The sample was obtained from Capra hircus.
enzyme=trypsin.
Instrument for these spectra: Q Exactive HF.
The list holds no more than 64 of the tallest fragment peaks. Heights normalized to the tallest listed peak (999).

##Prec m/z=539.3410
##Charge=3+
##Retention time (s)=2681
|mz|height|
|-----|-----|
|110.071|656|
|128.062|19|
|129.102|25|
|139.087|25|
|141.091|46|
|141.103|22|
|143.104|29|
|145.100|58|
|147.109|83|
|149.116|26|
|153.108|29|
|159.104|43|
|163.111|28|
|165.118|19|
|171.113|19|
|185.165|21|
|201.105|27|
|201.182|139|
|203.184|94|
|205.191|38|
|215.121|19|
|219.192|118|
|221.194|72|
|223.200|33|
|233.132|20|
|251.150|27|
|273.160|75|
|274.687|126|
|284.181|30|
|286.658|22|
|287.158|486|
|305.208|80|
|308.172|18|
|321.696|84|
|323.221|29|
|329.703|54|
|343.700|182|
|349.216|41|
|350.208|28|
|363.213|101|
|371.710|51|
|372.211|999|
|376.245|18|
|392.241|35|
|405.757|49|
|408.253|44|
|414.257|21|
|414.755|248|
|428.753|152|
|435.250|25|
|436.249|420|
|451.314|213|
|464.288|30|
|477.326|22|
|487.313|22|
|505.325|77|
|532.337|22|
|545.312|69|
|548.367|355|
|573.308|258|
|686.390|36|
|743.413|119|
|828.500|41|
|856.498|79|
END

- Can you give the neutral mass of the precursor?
  The expression (m/z − 1.00728) × 3 evaluates to 1615.001 Da.

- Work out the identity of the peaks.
  y1 at 451.314, y2 at 548.367, y2^2 at 274.687, b1 at 436.249, b2 at 573.308, b2^2 at 287.158, b3 at 686.390, b3^2 at 343.700, b4 at 743.413, b4^2 at 372.211, b5 at 856.498, b5^2 at 428.753, a1 at 408.253, a2 at 545.312, a5 at 828.500, LG internal at 171.113, HL internal at 251.150, HLG internal at 308.172, H immonium at 110.071, cleaved tag at 305.208

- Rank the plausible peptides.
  {"[iTRAQ8plex]-MHLGLVIPK[iTRAQ8plex]": "confident"}

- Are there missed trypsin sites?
  Zero missed sites.